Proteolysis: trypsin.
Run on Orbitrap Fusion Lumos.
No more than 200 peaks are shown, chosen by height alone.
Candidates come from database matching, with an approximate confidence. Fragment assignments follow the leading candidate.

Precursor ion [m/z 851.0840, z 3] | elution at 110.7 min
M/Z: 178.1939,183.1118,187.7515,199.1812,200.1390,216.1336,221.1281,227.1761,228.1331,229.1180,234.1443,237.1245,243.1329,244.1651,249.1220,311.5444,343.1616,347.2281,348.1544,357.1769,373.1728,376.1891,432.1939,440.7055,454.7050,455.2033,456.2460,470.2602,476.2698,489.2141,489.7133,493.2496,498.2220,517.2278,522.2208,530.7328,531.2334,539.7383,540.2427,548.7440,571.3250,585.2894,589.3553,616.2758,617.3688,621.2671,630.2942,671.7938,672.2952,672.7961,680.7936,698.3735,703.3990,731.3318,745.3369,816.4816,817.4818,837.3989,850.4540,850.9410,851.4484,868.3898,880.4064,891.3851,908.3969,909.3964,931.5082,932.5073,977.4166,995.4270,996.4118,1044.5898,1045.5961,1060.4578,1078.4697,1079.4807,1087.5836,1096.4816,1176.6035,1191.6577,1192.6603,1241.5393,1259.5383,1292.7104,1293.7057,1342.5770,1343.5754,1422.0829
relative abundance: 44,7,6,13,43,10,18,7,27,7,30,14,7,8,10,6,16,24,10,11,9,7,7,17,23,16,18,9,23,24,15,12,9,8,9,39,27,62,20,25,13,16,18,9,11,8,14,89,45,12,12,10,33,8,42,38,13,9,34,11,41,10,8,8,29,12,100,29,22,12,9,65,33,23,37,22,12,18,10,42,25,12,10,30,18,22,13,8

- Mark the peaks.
  - y2 +SK, 234.1443
- y3 +L, 347.2281
- y4 +E, 476.2698
- y5 +L, 589.3553
- y6 +N, 703.3990
- y7 +L, 816.4816
- y8 +D, 931.5082
- y9 +L, 1044.5898
- y10 +F, 1191.6577
- y11 +T, 1292.7104
- b2 +NL, 228.1331
- b4 +QH, 493.2496
- b6 +HD, 745.3369
- b6++, 373.1728
- b7 +Y, 908.3969
- b7++, 454.7050
- b8 +S, 995.4270
- b8++, 498.2220
- b9 +T, 1096.4816
- b9++, 548.7440
- b10 +Y, 1259.5383
- b11++ +T, 680.7936
- b14++ +FLD, 868.3898
- y2-H2O, 216.1336
- b7-NH3, 891.3851
- b8-H2O, 977.4166
- b8-H2O++, 489.2141
- b9-H2O, 1078.4697
- b9-H2O++, 539.7383
- b10-H2O, 1241.5393
- b10-H2O++, 621.2671
- b11-H2O, 1342.5770
- b11-H2O++, 671.7938
- a2, 200.1390
- a7, 880.4064
- int. TF-CO, 221.1281
- int. LD, 229.1180
- int. LE, 243.1329
- int. TF, 249.1220
- int. DLN, 343.1616
- int. NLE, 357.1769
- int. FLD, 376.1891
- int. LDLN, 456.2460
- int. LNLE, 470.2602
- b7++ 13C, 455.2033
- b8-H2O++ 13C, 489.7133
- b9-H2O++ 13C, 540.2427
- b11-H2O++ 13C, 672.2952
- b11-H2O++ 13C2, 672.7961
- y7 13C, 817.4818
- b7 13C, 909.3964
- y8 13C, 932.5073
- y9 13C, 1045.5961
- b9-H2O 13C, 1079.4807
- y10 13C, 1192.6603
- y11 13C, 1293.7057
- b11-H2O 13C, 1343.5754

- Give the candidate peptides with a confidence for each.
  NLQHHDYSTYTFLDLNLELSK
Assignment confidence: 0.99
Lower-ranked matches: none close

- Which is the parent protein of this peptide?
  NADH dehydrogenase [ubiquinone] flavoprotein 3, mitochondrial (NDUFV3, P56181), residues 73 to 93.

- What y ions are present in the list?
  y2, y3, y4, y5, y6, y7, y8, y9, y10 and y11.

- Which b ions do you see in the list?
  b2, b4, b6, b7, b8, b9, b10, b11 and b14.